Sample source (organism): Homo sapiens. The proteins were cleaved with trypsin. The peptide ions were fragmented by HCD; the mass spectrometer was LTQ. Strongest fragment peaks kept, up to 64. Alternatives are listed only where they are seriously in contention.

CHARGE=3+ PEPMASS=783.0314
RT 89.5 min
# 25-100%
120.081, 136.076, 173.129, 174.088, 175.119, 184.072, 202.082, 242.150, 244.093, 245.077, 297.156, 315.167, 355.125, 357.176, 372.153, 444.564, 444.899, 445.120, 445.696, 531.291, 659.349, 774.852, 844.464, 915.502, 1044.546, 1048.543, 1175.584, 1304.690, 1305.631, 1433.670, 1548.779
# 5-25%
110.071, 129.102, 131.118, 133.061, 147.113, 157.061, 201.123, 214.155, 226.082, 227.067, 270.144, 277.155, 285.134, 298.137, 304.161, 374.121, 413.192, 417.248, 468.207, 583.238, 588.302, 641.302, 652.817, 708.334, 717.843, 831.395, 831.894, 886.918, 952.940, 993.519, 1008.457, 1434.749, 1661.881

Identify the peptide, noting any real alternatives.
NSLQDQLDEEMEAK(cam)QNLER [0.90]

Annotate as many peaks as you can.
173.13 (internal SL-CO), 174.09 (a2), 175.12 (y1), 184.07 (b2-H2O), 201.12 (internal SL), 202.08 (b2), 214.16 (internal LQ-CO), 227.07 (internal DE-H2O), 242.15 (internal LQ), 244.09 (internal QD), 245.08 (internal DE), 297.16 (b3-H2O), 298.14 (b3-NH3), 304.16 (y2), 315.17 (b3), 357.18 (internal LQD), 372.15 (internal QDQ), 374.12 (internal DEE), 417.25 (y3), 531.29 (y4), 588.30 (y9++), 652.82 (y10++), 659.35 (y5), 708.33 (y11-H2O++), 774.85 (y12++), 831.40 (y13++), 831.89 (y13++ iso1), 844.46 (y6), 886.92 (y14-NH3++), 915.50 (y7), 952.94 (y15++), 1008.46 (y16-NH3++), 1044.55 (y8), 1175.58 (y9), 1433.67 (y11)

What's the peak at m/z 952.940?
m/z 952.940: y15++, the last 15 residues (DQLDEEMEAKQNLER), charge 2+.

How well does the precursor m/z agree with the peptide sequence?
The computed m/z is 783.0325; the error is therefore -1.4 ppm.

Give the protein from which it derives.
Myosin-11 (MYH11, P35749), residues 1346 to 1364.

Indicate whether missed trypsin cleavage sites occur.
Zero missed sites.